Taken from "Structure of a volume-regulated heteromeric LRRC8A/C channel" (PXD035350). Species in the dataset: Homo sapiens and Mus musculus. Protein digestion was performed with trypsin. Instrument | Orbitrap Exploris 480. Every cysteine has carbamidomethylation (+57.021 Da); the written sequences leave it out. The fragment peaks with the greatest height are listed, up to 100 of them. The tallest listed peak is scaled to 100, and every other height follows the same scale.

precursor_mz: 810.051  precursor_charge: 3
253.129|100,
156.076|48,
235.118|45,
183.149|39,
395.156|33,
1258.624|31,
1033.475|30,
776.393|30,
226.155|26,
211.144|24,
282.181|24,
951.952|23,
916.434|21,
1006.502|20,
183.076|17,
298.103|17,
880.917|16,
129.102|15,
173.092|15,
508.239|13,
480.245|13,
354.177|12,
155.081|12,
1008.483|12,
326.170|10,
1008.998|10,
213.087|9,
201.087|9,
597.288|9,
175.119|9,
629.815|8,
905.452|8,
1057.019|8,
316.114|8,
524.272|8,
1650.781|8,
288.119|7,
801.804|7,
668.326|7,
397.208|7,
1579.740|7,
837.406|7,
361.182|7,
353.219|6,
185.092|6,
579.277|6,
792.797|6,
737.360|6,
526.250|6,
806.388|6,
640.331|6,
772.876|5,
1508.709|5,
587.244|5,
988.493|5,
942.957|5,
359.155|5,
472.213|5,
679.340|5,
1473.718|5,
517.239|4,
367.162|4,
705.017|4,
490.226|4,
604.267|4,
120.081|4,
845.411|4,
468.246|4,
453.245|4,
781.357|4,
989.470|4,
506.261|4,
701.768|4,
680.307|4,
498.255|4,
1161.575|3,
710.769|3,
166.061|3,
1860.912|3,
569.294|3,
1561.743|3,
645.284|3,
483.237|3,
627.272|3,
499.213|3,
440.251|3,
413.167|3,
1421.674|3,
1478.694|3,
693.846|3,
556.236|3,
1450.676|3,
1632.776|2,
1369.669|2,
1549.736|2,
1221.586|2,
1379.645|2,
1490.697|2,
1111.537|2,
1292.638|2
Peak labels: y1 156.076, a2 173.092, b2-18 183.076, internal-PL-28 183.149, internal-DP-28 185.092, b2 201.087, internal-PL 211.144, internal-DP 213.087, internal-PK 226.155, y2-18 235.118, y2 253.129, internal-PLA 282.181, a3 288.119, b3-18 298.103, b3 316.114, internal-DPL 326.170, internal-PLAA 353.219, y3 354.177, internal-AASE 359.155, b4-18 395.156, internal-ADPL 397.208, b4 413.167, internal-PLAAS 440.251, y4 453.245, internal-PKPC 483.237, a5 498.255, b5-18 508.239, y9(2+) 517.239, internal-PPEVT 524.272, b5 526.250, a6 569.294, b6-18 579.277, b6 597.288, y11(2+) 629.815, a7 640.331, b7 668.326, y6 679.340, internal-PCPPEV 680.307, y12(2+) 693.846, y20(3+) 705.017, y13(2+) 737.360, y14(2+) 772.876, y7 776.393, y15(2+) 837.406, y16(2+) 880.917, y17(2+) 916.434, y18(2+) 951.952, y9 1033.475, y20(2+) 1057.019, y10 1161.575, y11 1258.624, y13 1473.718
Putative peptide: EADPLAASEASQPKPCPPEVTPH - high
Elemental formula: C104H162N28O37S; Cleavages seen: 19 of 22; Observed mass: 2427.131 Da